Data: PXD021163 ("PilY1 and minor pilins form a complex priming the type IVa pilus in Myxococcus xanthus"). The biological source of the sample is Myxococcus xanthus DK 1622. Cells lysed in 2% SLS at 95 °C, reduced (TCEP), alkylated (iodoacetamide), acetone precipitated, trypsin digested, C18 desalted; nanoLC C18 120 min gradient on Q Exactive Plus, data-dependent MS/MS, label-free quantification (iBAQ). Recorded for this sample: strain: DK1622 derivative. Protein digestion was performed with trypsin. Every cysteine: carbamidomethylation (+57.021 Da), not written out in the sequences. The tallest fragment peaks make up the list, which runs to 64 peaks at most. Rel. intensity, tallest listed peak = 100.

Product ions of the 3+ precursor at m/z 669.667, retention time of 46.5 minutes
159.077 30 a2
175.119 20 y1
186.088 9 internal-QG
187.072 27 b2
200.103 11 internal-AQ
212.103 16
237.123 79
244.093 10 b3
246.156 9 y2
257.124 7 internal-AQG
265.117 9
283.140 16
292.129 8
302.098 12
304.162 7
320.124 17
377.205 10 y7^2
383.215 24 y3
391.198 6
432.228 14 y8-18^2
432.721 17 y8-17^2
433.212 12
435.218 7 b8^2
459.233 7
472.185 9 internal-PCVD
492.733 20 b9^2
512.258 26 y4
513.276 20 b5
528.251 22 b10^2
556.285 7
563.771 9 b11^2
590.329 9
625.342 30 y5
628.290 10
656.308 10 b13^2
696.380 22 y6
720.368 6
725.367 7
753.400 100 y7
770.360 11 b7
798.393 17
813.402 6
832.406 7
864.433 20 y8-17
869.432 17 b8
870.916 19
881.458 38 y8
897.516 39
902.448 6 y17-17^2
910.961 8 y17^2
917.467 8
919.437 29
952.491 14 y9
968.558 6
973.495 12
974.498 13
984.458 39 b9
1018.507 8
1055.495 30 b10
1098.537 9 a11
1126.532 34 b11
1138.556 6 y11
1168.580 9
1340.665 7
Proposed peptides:
- DAGLRPCVDAAQGALEHAR, 0.99
Modified residues: only the fixed ones | Chemical formula: C82H135N29O28S | Calculated mass: 2005.9752 Da | Explained intensity: 63% | Bonds covered: 15 of 18 | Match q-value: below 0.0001 | Organism: Myxococcus xanthus | Order not fixed by the main ion series: D1-A2, L4-R5, P6-C7